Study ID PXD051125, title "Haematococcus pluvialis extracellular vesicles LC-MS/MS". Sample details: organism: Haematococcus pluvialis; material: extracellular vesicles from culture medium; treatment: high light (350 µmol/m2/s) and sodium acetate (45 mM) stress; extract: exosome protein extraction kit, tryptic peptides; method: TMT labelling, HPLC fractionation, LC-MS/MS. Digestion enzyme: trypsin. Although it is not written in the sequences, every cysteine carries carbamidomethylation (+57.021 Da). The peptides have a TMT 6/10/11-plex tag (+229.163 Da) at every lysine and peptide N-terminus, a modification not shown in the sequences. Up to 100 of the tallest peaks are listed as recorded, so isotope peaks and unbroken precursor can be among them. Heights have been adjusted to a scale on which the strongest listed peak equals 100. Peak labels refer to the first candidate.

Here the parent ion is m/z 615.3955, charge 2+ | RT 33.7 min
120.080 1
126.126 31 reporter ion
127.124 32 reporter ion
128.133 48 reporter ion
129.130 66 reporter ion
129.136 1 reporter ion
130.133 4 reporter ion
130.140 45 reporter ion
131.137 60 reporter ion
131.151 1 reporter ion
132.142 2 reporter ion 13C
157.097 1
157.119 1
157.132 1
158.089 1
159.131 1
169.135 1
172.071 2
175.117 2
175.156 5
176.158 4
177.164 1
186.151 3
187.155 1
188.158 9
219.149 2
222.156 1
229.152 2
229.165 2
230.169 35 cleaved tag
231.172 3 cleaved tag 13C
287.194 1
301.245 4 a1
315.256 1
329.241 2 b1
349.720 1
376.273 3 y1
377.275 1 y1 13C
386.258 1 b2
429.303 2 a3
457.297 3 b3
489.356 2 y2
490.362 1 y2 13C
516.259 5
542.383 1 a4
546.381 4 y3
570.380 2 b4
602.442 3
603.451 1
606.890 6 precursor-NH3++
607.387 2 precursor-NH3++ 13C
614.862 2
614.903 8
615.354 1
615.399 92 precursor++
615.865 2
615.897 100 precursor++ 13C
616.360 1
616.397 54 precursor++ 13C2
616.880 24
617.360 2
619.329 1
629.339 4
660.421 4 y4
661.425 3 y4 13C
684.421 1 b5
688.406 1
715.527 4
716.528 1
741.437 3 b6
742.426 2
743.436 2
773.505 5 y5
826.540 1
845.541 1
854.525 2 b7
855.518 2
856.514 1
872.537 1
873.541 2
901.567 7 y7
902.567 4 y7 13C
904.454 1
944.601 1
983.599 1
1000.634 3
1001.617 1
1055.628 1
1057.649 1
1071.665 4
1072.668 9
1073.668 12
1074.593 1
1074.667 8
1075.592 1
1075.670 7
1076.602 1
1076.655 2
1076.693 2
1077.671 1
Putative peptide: VGALNGLK (confidence 0.90)
Calculated monoisotopic mass: 1228.7909 Da
Explained intensity: 79%
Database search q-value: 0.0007
Neutral mass: 1228.776 Da